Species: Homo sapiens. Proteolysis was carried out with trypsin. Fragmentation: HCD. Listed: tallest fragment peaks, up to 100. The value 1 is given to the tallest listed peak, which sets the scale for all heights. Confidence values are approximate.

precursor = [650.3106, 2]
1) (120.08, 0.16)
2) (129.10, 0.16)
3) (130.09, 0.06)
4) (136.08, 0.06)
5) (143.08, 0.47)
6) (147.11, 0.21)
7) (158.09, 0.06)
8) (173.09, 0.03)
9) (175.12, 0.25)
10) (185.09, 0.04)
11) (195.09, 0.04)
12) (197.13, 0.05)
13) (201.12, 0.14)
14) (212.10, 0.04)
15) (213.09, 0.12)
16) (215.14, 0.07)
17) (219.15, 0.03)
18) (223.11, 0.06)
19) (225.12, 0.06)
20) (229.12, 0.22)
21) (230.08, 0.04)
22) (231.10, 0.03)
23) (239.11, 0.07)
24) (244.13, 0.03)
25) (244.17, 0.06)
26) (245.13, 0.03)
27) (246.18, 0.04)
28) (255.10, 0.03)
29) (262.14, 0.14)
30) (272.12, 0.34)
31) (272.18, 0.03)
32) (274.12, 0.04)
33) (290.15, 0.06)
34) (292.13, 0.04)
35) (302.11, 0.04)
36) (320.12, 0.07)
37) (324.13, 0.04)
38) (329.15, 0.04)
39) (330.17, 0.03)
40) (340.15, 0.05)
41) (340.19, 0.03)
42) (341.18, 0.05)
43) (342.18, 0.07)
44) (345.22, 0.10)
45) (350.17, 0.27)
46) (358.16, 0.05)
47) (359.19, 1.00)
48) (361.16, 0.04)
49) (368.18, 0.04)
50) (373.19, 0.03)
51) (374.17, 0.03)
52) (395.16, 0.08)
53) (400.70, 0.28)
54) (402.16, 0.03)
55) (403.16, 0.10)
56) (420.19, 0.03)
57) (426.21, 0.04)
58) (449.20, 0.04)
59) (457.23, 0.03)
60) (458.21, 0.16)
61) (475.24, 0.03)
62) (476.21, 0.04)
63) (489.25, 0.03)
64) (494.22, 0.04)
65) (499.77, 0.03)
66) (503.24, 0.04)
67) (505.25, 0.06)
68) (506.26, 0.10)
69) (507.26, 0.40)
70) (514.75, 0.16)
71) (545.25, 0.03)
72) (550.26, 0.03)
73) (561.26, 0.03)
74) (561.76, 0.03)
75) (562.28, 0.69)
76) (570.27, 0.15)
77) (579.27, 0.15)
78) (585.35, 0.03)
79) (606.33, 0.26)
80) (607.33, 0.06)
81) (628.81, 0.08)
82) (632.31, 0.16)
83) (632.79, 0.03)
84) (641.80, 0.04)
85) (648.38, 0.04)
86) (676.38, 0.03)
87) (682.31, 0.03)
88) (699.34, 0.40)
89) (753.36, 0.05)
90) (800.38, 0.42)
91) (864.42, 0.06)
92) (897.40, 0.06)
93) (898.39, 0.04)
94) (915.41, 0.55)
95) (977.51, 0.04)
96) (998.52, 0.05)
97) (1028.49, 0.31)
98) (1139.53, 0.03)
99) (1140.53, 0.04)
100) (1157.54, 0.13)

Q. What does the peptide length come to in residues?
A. 11 residues.

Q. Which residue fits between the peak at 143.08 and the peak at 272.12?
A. The gap is 129.04, which matches glutamate (E), residue mass 129.04.

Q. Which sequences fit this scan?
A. [Carbamyl]-VELDTHGC[Carbamidomethyl]GLR
Chance of being right: 99%

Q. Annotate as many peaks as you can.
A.
ion	m/z
y5	562.28
y8	915.41
b1	143.08
y7	800.38
y6	699.34
b2	272.12
y9	1028.49
y7²⁺	400.70
y6²⁺	350.17
y1	175.12
int(LD)	229.12
y9²⁺	514.75
y8²⁺	458.21
y10²⁺	579.27
y10-H2O²⁺	570.27
int(LD-CO)	201.12
y10	1157.54
y3	345.22
int(TH)	239.11
y4	505.25
y1-NH3	158.09
y8-H2O	897.40
int(ELD-H2O)	340.15
int(ELD)	358.16
prec-NH3²⁺	641.80
y8-NH3	898.39
y8-H2O²⁺	449.20
int(HG)	195.09
y10-H2O M+1	1140.53
a2	244.13
y5-NH3	545.25
y10-H2O	1139.53
y6-NH3	682.31
int(LDT)	330.17

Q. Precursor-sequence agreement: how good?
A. Calculated m/z 650.3091 implies an error of +2.2 ppm.

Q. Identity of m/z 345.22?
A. The ion y3 accounts for m/z 345.22: the last 3 residues (GLR), charge 1+.

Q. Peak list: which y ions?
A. y1, y3, y4, y5, y6, y7, y8, y9 and y10.